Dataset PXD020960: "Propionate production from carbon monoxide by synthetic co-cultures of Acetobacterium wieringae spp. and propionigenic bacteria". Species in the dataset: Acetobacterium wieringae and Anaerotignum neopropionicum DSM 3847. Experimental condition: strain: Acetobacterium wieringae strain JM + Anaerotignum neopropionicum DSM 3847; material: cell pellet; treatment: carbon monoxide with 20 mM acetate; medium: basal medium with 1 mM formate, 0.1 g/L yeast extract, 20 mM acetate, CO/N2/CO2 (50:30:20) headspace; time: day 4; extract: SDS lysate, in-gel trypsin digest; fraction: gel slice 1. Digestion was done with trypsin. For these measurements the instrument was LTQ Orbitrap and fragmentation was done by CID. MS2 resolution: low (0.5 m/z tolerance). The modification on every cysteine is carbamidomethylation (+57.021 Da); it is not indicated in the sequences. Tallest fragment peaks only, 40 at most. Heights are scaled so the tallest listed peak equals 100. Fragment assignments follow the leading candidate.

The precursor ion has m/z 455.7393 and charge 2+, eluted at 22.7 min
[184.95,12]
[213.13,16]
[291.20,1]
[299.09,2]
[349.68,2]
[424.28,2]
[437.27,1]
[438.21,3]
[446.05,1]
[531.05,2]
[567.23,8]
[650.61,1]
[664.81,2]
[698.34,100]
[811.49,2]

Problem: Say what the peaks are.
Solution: y3 +SGK 291.20, y4 +F 438.21, y5 +E 567.23, y6 +M 698.34, b2 +VI 213.13

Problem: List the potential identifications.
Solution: VIMEFSGK [confident, 99%]

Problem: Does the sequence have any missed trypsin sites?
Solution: Zero missed sites.